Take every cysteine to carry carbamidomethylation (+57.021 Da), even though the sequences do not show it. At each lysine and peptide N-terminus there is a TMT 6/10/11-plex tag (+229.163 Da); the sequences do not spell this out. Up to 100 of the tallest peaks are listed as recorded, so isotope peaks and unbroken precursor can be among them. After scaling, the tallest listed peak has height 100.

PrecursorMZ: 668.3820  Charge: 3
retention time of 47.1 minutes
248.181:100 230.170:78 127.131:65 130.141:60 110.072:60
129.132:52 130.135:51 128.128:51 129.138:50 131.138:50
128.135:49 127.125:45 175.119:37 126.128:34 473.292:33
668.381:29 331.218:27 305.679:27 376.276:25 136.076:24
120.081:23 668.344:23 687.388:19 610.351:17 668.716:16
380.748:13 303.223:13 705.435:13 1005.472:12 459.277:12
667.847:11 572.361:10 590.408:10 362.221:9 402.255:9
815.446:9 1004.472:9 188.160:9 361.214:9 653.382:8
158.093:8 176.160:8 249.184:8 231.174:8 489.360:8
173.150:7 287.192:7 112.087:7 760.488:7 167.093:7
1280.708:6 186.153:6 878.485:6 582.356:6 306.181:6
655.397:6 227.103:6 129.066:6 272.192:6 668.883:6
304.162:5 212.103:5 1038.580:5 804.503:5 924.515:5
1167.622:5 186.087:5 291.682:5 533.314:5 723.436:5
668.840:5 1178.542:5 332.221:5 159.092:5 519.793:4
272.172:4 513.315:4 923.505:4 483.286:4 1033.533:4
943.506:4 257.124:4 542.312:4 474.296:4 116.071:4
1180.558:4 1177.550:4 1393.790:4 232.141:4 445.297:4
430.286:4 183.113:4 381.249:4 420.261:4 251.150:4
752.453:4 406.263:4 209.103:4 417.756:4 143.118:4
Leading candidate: TQLDQQAGQVDTLK
Estimated probability: 90%
Modifications: only the fixed ones; Elemental formula: C80[13C]8H149N21[15N]2O29; Precursor error: +7.0 ppm; Matched intensity: 53%; Bond coverage: 11 of 13; Protein match: Membrane-associated 30 kD protein-like (Synpcc7942_0794, Q31Q43); Location: 106-119
Fragment ions:
mz,ion
376.276,y1
489.360,y2
590.408,y3
705.435,y4
804.503,y5
331.218,b1
459.277,b2
572.361,b3
687.388,b4
815.446,b5
943.506,b6
287.192,y3-NH3²⁺
303.223,a1
668.381,p³⁺
230.170,whole tag
126.128,reporter ion
127.125,reporter ion
127.131,reporter ion
128.128,reporter ion
128.135,reporter ion
129.132,reporter ion
129.138,reporter ion
130.135,reporter ion
130.141,reporter ion
131.138,reporter ion
231.174,whole tag M+1
332.221,b1 M+1
668.716,p³⁺ M+1

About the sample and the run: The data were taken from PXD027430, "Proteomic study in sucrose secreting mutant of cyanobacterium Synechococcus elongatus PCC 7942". The sample was prepared from Synechococcus elongatus PCC 7942 = FACHB-805. Recorded for this sample: strain: PCC 7942. Enzyme: trypsin. The instrument was Q Exactive HF.